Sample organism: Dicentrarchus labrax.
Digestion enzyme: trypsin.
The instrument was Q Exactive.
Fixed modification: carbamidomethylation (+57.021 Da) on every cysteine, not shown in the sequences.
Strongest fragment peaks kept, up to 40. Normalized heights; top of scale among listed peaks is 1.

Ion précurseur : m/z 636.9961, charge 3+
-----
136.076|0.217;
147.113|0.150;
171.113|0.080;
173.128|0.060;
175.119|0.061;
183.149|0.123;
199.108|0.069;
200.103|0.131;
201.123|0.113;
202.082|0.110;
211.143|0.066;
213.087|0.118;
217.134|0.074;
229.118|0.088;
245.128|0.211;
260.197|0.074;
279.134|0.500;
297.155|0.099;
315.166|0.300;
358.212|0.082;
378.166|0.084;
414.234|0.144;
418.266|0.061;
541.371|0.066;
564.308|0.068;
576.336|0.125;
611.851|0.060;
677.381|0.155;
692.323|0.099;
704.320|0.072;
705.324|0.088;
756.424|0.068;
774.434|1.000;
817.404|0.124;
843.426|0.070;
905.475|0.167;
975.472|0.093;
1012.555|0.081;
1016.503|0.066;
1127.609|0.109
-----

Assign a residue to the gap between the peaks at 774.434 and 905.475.
For a gap of 131.041, the match is methionine (M), with residue mass 131.040.

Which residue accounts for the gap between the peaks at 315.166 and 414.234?
That is a gap of 99.068, so it matches valine (V) (residue mass 99.068).

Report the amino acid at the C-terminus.
Lysine (K).

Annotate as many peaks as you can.
m/z 147.113: y1
m/z 260.197: y2
m/z 418.266: y4
m/z 576.336: y6
m/z 677.381: y7
m/z 774.434: y8
m/z 905.475: y9
m/z 202.082: b2
m/z 315.166: b3
m/z 414.234: b4
m/z 692.323: b6
m/z 201.123: y4-NH3^2
m/z 756.424: y8-H2O
m/z 1016.503: y10-NH3
m/z 297.155: b3-H2O
m/z 171.113: internal GI
m/z 199.108: internal PT
m/z 200.103: internal AQ
m/z 229.118: internal DI
m/z 378.166: internal VYD
m/z 136.076: Y immonium

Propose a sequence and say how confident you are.
1) NSLVYDIAQMPTGTTGIK | confident